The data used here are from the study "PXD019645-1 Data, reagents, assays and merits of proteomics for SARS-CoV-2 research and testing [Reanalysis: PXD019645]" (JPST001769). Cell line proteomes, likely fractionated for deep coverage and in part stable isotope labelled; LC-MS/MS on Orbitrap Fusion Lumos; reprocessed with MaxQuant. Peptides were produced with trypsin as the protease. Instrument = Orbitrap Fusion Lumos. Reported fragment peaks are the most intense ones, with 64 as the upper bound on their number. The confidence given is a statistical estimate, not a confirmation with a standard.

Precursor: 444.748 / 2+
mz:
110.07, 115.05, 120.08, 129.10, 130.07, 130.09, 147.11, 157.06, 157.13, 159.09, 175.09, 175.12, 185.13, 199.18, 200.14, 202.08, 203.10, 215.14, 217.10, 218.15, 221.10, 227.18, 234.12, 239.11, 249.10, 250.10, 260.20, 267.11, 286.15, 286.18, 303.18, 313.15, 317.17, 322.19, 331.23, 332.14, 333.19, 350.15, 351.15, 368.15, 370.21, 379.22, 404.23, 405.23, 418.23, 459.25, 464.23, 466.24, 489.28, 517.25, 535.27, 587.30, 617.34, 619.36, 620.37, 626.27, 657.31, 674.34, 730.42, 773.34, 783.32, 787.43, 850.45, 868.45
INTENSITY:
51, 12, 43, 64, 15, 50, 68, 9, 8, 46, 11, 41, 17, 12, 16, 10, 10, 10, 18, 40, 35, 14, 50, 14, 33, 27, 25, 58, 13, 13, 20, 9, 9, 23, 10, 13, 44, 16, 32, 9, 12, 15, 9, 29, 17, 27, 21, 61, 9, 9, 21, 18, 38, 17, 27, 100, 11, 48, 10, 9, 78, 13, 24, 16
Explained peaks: 175.12 [y1], 303.18 [y2], 489.28 [y4], 617.34 [y6], 730.42 [y7], 286.15 [y2-NH3]
Peptide: SALGAVSQR, fairly high
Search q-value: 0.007
Precursor neutral mass: 887.481 Da